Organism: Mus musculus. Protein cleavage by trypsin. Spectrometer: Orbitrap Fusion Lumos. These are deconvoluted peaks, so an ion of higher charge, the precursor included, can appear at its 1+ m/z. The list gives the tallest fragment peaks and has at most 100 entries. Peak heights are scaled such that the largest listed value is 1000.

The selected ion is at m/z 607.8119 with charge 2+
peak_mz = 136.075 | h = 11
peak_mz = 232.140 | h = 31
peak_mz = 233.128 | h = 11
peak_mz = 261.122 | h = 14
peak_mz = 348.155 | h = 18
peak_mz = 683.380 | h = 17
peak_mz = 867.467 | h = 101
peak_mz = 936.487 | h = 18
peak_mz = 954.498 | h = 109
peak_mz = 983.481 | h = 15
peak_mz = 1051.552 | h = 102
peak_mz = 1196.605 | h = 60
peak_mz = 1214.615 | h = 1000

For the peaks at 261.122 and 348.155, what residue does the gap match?
The difference is 87.033, which corresponds to serine (S), residue mass 87.032.

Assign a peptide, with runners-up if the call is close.
YPSPSPKPEGR
ID confidence: 99%

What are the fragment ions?
immonium Y: 136.075
y2: 232.140
a2: 233.128
b2: 261.122
b3: 348.155
y6: 683.380
y8: 867.467
y9-H2O: 936.487
y9: 954.498
b9: 983.481
y10: 1051.552
prec: 1214.615

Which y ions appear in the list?
y2, y6, y8, y9 and y10.

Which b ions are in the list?
b2, b3 and b9.

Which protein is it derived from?
Programmed cell death protein 1 (Pdcd1, Q02242), residues 155 to 165.

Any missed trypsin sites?
Zero.